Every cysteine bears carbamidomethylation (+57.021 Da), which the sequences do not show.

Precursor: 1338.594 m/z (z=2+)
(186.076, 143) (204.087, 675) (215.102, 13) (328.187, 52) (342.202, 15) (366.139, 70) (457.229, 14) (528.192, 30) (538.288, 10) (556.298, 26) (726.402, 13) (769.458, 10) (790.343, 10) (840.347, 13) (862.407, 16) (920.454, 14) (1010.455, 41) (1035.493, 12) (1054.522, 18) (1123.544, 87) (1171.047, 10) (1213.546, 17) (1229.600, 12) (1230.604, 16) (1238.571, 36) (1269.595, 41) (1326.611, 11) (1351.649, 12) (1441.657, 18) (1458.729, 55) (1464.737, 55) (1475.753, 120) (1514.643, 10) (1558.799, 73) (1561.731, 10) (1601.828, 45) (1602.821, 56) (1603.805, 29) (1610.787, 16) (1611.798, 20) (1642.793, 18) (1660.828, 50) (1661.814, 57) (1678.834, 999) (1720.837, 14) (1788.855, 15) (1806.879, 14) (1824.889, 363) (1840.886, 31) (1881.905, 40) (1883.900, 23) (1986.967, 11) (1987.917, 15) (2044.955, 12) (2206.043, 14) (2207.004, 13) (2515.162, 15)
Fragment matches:
mz,ion
186.076,oxonium HexNAc-H2O
204.087,oxonium HexNAc
215.102,b2
328.187,b3
342.202,int(DLI)
366.139,oxonium HexHexNAc
457.229,int(DLID)
528.192,oxonium Hex2HexNAc
538.288,b5-H2O
556.298,b5
726.402,b7
790.343,y7-NH3
920.454,y8
1035.493,y9
1475.753,Y0
1678.834,Y1
1824.889,Y1+Fuc
1881.905,Y2
First choice: VDLIDLGLCN(HexNAc2Hex4Fuc1)STR
Posterior probability: 90%
Runners-up: none
Modifications: an N-glycan of composition HexNAc2Hex4Fuc1 on N10
Theoretical neutral mass: 2675.1729 Da
Neutral mass: 2675.173 Da

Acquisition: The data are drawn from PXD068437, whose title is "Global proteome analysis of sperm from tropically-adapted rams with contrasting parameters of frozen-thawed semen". The sample was prepared from Ovis aries. The sample: strain: hair sheep. Proteins were subjected to digestion with trypsin. The instrument was Q Exactive Plus.